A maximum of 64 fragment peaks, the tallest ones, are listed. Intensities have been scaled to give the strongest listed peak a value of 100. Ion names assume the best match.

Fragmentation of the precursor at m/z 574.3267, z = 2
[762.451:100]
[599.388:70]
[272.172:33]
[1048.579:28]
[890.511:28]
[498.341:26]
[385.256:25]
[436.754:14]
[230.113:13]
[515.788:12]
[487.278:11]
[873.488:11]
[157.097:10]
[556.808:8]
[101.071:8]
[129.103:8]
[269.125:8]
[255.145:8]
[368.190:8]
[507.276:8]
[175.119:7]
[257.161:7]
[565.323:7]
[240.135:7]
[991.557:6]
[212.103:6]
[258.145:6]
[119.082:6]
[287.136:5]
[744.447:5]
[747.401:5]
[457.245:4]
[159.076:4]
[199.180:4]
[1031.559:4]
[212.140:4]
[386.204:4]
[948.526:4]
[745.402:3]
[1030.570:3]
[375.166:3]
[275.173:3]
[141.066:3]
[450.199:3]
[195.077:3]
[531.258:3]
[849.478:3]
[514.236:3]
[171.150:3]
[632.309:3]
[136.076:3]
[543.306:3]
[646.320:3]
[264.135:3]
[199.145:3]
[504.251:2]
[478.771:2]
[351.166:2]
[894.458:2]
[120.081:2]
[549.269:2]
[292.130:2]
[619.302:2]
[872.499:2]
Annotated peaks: 175.119 is y1 +R, 272.172 is y2 +P, 385.256 is y3 +I, 498.341 is y4 +I, 599.388 is y5 +T, 762.451 is y6 +Y, 890.511 is y7 +Q, 991.557 is y8 +T, 1048.579 is y9 +G, 157.097 is b2 +VG, 258.145 is b3 +T, 386.204 is b4 +Q, 549.269 is b5 +Y, 255.145 is y2-NH3, 744.447 is y6-H2O, 872.499 is y7-H2O, 873.488 is y7-NH3, 436.754 is y7-H2O^2, 487.278 is y8-H2O^2, 1030.570 is y9-H2O, 1031.559 is y9-NH3, 515.788 is y9-H2O^2, 240.135 is b3-H2O, 368.190 is b4-H2O, 531.258 is b5-H2O, 632.309 is b6-H2O, 129.103 is a2, 565.323 is precursor-H2O^2, 141.066 is int. GT-H2O, 159.076 is int. GT, 212.103 is int. TQ-H2O, 230.113 is int. TQ, 264.135 is int. QY-CO, 269.125 is int. GTQ-H2O, 287.136 is int. GTQ, 292.130 is int. QY, 450.199 is int. GTQY, 101.071 is immonium Q, 136.076 is immonium Y
Candidate: VGTQYTIIPR, 0.99
Modifications: none; Chemical formula: C52H86N14O15; Theoretical neutral mass: 1146.6397 Da; Precursor mass error: -0.7 ppm; Bond coverage: 9 of 9; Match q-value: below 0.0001; Observed mass: 1146.639 Da; Stretches of unproven order: none

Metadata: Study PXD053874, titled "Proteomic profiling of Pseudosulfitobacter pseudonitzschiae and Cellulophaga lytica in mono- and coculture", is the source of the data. Species in the dataset: Cellulophaga lytica and Pseudosulfitobacter pseudonitzschiae. Sample conditions: material: cells from agar colonies; medium: RMAR agar (1.2% agar). Protein cleavage by trypsin. Precursors were fragmented using HCD; instrument: Orbitrap Exploris 480.